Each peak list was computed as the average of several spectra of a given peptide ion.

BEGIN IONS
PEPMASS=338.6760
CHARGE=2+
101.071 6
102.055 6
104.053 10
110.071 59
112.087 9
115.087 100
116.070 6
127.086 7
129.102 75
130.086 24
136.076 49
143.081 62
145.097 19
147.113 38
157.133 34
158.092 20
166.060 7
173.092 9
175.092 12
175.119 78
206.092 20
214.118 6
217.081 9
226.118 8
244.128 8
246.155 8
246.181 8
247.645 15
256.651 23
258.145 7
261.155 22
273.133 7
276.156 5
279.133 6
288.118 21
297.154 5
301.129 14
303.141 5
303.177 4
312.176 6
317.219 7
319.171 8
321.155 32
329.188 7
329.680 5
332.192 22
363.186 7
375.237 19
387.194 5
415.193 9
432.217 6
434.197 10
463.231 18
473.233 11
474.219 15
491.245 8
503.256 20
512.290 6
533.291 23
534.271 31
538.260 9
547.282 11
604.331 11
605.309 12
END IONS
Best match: AAAMANK (confident)
Mods: none; Molecular formula: C27H49N9O9S; Explained intensity: 37%; Bonds covered: 6 of 6; From protein: Aspartate ammonia-lyase (aspA, P0AC38); Taxon: Escherichia coli; Order not shown by the fragments: none
Explained peaks: y1 147.113, y2 261.155, y3 332.192, y4 463.231, y5 534.271, y6 605.309, b2 143.081, b3 214.118, y1-H2O 129.102, y1-NH3 130.086, y2-NH3 244.128, a2 115.087, imm M 104.053

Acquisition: The sample derives from Escherichia coli. Fragmentation used: HCD.